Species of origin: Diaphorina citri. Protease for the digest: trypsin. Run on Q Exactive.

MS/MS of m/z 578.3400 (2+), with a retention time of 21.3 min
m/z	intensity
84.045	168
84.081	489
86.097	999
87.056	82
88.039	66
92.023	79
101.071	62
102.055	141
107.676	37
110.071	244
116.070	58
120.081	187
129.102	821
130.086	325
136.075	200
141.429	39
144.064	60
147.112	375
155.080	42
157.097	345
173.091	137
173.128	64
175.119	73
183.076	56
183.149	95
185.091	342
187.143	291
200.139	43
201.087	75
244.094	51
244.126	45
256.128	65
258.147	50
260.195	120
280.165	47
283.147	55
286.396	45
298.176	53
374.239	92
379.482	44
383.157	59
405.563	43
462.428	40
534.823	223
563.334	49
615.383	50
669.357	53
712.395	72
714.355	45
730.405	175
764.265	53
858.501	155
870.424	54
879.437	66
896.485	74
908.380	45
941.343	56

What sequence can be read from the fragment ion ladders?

Neutral precursor mass: 1154.665 Da, from m/z 578.3400 at charge 2+.

Series: y; read from: C-terminus; start: water plus a proton (19.018):
y1 147.112: +128.094 = K
y2 260.195: +113.083 = L/I
y3 374.239: +114.044 = N
y5 615.383: +241.144 = a mass that would fit L/I + Q
y6 730.405: +115.022 = D
y7 858.501: +128.096 = K
Going from the last y ion to the whole peptide (MH+): 297.17 = a gap that this step does not resolve

Reading the b ions from the N-terminus, with a proton (1.007) as the start:
b2 185.091: +184.084 = a mass that would fit P + S
b3 298.176: +113.085 = L/I
b? 669.357: +371.181 = a gap that this step does not resolve
b? 896.485: +227.128 = a mass that would fit A + R, or L/I + N, or Q + V
From: last b ion; to: whole peptide (MH+ - H2O); difference: 241.18 = a mass that would fit K + L/I

Between the cleavages of b 669.357 and y 615.383, by the precursor mass: 128.06 = Q
Between the cleavages of b 669.357 and y 374.239, by the precursor mass: 113.08 = L/I

Sequence with mass gaps: [184.084 Da]LKDQLNLK. Mass does not tell L from I, so L stands for either.

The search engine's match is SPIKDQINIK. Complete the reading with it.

SP accounts for the 184.084 gap (calc. 184.085).
The whole peptide comes to 1154.666 Da, against 1154.665 measured.

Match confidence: 0.99
Matched peaks: 84.05: imm(Q-NH3) | 84.08: imm(K-NH3) | 86.10: imm(L/I) | 87.06: imm(N) | 88.04: imm(D) | 101.07: imm(Q) | 129.10: y1-H2O | 130.09: y1-NH3 | 147.11: y1 | 157.10: a2 | 185.09: b2 | 244.09: DQ internal | 260.20: y2 | 280.17: b3-H2O | 298.18: b3 | 374.24: y3 | 534.82: y9(2+) | 615.38: y5 | 669.36: b6 | 712.40: y6-H2O | 730.41: y6 | 858.50: y7 | 896.49: b8